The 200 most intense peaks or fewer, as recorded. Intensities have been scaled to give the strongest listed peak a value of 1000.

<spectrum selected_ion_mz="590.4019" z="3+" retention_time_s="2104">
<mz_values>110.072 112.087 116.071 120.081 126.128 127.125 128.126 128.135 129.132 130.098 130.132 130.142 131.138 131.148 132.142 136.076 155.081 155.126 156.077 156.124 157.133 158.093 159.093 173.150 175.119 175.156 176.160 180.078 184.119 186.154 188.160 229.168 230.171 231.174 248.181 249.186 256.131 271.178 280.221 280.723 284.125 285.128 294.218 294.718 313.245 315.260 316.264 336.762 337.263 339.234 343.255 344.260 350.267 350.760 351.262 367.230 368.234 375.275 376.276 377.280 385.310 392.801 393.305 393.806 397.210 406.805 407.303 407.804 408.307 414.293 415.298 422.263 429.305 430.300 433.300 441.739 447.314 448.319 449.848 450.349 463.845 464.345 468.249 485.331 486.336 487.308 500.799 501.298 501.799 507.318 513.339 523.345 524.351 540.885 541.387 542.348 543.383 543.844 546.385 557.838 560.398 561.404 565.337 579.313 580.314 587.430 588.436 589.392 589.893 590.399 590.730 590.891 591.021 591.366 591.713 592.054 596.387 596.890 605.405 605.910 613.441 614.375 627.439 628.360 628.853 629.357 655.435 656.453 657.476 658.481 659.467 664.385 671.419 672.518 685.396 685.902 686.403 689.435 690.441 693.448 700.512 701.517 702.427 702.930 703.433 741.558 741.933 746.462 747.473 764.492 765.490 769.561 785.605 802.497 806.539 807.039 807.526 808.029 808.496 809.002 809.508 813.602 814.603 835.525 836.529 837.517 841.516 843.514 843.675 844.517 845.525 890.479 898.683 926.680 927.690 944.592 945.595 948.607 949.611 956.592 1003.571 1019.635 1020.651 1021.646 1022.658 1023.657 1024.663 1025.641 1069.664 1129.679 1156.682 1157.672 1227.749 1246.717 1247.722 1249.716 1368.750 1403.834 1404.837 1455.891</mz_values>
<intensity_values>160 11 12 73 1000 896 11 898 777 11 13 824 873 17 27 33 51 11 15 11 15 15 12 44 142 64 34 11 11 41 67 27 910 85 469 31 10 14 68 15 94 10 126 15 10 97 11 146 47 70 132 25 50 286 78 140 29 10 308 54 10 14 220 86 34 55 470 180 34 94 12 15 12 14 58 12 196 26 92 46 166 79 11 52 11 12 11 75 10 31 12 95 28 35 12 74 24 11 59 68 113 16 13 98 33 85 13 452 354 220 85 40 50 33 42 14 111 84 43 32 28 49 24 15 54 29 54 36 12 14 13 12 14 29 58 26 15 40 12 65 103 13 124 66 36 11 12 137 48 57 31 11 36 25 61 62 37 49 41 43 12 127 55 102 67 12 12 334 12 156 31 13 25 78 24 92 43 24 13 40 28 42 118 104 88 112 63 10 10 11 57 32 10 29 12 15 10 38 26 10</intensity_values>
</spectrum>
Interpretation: (+229.16)-K(+229.16)ILLLEAGPK(+229.16)
Est. probability: 0.90
Modified residues: a TMT 6/10/11-plex tag on the N-terminus, a TMT 6/10/11-plex tag on K1 and a TMT 6/10/11-plex tag on K10
Molecular formula: C75[13C]12H152N15[15N]3O19
Precursor mass error: +2.5 ppm
Intensity explained: 54%
Backbone bonds with an ion: 5 of 9
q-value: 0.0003
Protein: Ubiquinone biosynthesis monooxygenase COQ6, mitochondrial (COQ6, Q9Y2Z9)
Residues: 64-73
Protein's organism: Homo sapiens
Stretches of unproven order: L5-P9
Peak annotations: 126.128 [reporter ion]; 127.125 [reporter ion]; 128.126 [reporter ion]; 128.135 [reporter ion]; 129.132 [reporter ion]; 130.132 [reporter ion]; 130.142 [reporter ion]; 131.138 [reporter ion]; 131.148 [reporter ion]; 132.142 [reporter ion+i]; 230.171 [tag ion]; 231.174 [tag ion+i]; 294.218 [b1^2]; 294.718 [b1^2+i]; 350.760 [b2^2]; 351.262 [b2^2+i]; 376.276 [y1]; 377.280 [y1+i]; 407.303 [b3^2]; 407.804 [b3^2+i]; 408.307 [b3^2+2i]; 422.263 [y6^2]; 463.845 [b4^2]; 464.345 [b4^2+i]; 587.430 [b1]; 588.436 [b1+i]; 590.399 [prec^3]; 590.730 [prec^3+i]; 672.518 [a2]; 700.512 [b2]; 701.517 [b2+i]; 785.605 [a3]; 813.602 [b3]; 814.603 [b3+i]; 843.514 [y6]; 844.517 [y6+i]; 845.525 [y6+2i]; 898.683 [a4]; 926.680 [b4]; 927.690 [b4+i]; 956.592 [y7]

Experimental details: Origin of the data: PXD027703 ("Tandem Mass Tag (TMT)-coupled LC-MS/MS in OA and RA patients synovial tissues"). The sample is from Homo sapiens. Peptides were produced with trypsin as the protease. Setup: Q Exactive, HCD.